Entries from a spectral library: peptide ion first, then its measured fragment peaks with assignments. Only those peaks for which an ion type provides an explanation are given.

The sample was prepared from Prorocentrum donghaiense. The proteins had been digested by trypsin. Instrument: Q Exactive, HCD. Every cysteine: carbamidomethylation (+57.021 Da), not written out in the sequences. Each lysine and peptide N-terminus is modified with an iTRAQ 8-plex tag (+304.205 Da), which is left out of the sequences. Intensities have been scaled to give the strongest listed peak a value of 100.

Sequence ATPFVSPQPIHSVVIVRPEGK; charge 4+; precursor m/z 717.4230
[
{101.07, 19} (imm(Q))
{110.07, 100} (imm(H))
{157.10, 14} (internal SP-CO)
{185.09, 9} (internal SP)
{198.12, 14} (internal PQ-CO)
{217.13, 15} (internal PF-CO)
{225.10, 15} (internal HS)
{226.12, 58} (internal PQ)
{245.13, 19} (internal PF)
{305.21, 19} (tag ion)
{313.15, 10} (internal SPQ)
{344.20, 9} (internal PFV)
{348.20, 10} (internal PIH)
{376.24, 57} (b1)
{436.25, 14} (internal PQPI)
{449.30, 10} (a2)
{451.31, 22} (y1)
{459.28, 30} (b2-H2O)
{477.29, 75} (b2)
{508.33, 12} (y2)
{508.97, 14} (y11+++)
{509.31, 16} (y11+++ isotope)
{579.02, 11} (y13+++)
{650.91, 19} (y9++)
{693.42, 13} (a4)
{694.43, 57} (y10++)
{721.41, 60} (b4)
{734.43, 20} (y4)
{762.96, 53} (y11++)
{820.48, 36} (b5)
{868.02, 50} (y13++)
{889.50, 25} (b6-H2O)
{907.51, 38} (b6)
{923.54, 10} (y14-NH3++)
{1132.62, 17} (b8)
{1201.75, 11} (y8)
{1387.85, 16} (y10)
]
Probability: 99%

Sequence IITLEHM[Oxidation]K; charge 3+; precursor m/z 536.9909
[
{102.06, 6} (imm(E))
{104.05, 2} (imm(M))
{110.07, 100} (imm(H))
{305.21, 18} (tag ion)
{336.21, 17} (y3-CH4SO++)
{368.21, 8} (y3++)
{390.30, 3} (a1)
{418.29, 43} (b1)
{451.31, 33} (y1)
{506.31, 6} (b6++)
{515.66, 8} (prec-CH4SO+++)
{531.38, 21} (b2)
{534.35, 37} (y2-CH4SO)
{598.35, 6} (y2)
{614.42, 16} (b3-H2O)
{632.43, 19} (b3)
{671.41, 12} (y3-CH4SO)
{717.51, 2} (a4)
{727.51, 5} (b4-H2O)
{745.51, 7} (b4)
{874.55, 21} (b5)
]
Probability: 99%

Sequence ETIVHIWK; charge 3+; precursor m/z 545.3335
[
{110.07, 100} (imm(H))
{305.21, 12} (tag ion)
{434.25, 8} (b1)
{442.76, 5} (b5++)
{451.32, 28} (y1)
{517.29, 5} (b2-H2O)
{535.30, 11} (b2)
{620.39, 4} (a3)
{637.39, 16} (y2)
{648.38, 18} (b3)
{747.45, 19} (b4)
{750.48, 4} (y3)
]
Probability: 99%

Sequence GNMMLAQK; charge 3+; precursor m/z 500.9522
[
{101.07, 3} (imm(Q))
{104.05, 84} (imm(M))
{305.21, 17} (tag ion)
{362.23, 12} (b1)
{448.28, 5} (a2)
{451.31, 49} (y1)
{476.27, 90} (b2)
{562.35, 19} (y2-NH3)
{607.31, 100} (b3)
{650.41, 19} (y3)
{710.35, 10} (a4)
{738.35, 33} (b4)
{763.49, 7} (y4)
{851.44, 4} (b5)
]
Probability: 99%

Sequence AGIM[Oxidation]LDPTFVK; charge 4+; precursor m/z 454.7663
[
{143.12, 3} (internal GI-CO)
{171.11, 26} (internal GI)
{181.10, 22} (internal PT-H2O)
{199.11, 12} (internal PT)
{213.09, 2} (internal DP)
{229.12, 3} (internal LD)
{233.13, 8} (internal IM[Oxidation]-CO)
{261.13, 14} (internal IM[Oxidation])
{305.21, 12} (tag ion)
{376.15, 14} (internal M[Oxidation]LD)
{376.25, 34} (b1)
{433.27, 55} (b2)
{451.32, 100} (y1)
{518.36, 11} (a3)
{546.35, 45} (b3)
{550.38, 21} (y2)
{629.39, 3} (b4-CH4SO)
{693.39, 21} (b4)
{697.45, 2} (y3)
{778.48, 2} (a5)
{806.47, 6} (b5)
{857.49, 16} (b6-CH4SO)
{921.50, 24} (b6)
{1101.58, 4} (b8-H2O)
]
Probability: 99%